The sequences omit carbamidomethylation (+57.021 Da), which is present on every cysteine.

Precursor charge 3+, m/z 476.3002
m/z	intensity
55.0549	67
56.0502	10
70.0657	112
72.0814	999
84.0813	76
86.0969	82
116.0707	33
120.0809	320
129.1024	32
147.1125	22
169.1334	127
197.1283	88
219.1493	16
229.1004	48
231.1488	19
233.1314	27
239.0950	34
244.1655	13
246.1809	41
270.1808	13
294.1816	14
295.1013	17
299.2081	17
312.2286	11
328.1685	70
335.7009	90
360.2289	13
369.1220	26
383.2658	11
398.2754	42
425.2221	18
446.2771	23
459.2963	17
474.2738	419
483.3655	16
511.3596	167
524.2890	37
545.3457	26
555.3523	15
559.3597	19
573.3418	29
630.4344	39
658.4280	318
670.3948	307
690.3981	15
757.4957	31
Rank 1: KAVVIFVPVPMVK
P(correct): 99%
Mods: none; Precursor mass error: +0.4 ppm; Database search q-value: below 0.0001; Source protein: 40S ribosomal protein S7 (CNAG_04445, J9VZI7); Organism: Cryptococcus neoformans; Observed mass: 1425.879 Da
Peaks accounted for:
55.0549	67	?
56.0502	10	?
70.0657	112	Imm-P
72.0814	999	Imm-V
84.0813	76	Imm-K-NH3
86.0969	82	Imm-L/I
116.0707	33	?
120.0809	320	Imm-F
129.1024	32	y1-H2O
147.1125	22	y1
169.1334	127	internal-VP-CO
197.1283	88	internal-VP
219.1493	16	?
229.1004	48	internal-PM
231.1488	19	?
233.1314	27	?
239.0950	34	?
244.1655	13	?
246.1809	41	y2
270.1808	13	internal-AVV
294.1816	14	internal-PVP
295.1013	17	?
299.2081	17	b3
312.2286	11	internal-VVI
328.1685	70	internal-VPM
335.7009	90	y6++
360.2289	13	internal-VIF
369.1220	26	?
383.2658	11	internal-AVVI
398.2754	42	b4
425.2221	18	internal-PVPM
446.2771	23	?
459.2963	17	internal-VVIF
474.2738	419	y4
483.3655	16	a5
511.3596	167	b5
524.2890	37	internal-PVPMV
545.3457	26	?
555.3523	15	?
559.3597	19	?
573.3418	29	y5
630.4344	39	a6
658.4280	318	b6
670.3948	307	y6
690.3981	15	?
757.4957	31	b7

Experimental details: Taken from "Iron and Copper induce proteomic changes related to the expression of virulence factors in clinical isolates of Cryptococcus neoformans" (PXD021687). The analysed material came from Cryptococcus neoformans VNI. Experimental condition: strain: clinical isolate 2807 (VNI); material: cytoplasmic protein extract of yeast cells; medium: minimal medium. Protease used: trypsin. Mass spectrometer: Q Exactive HF.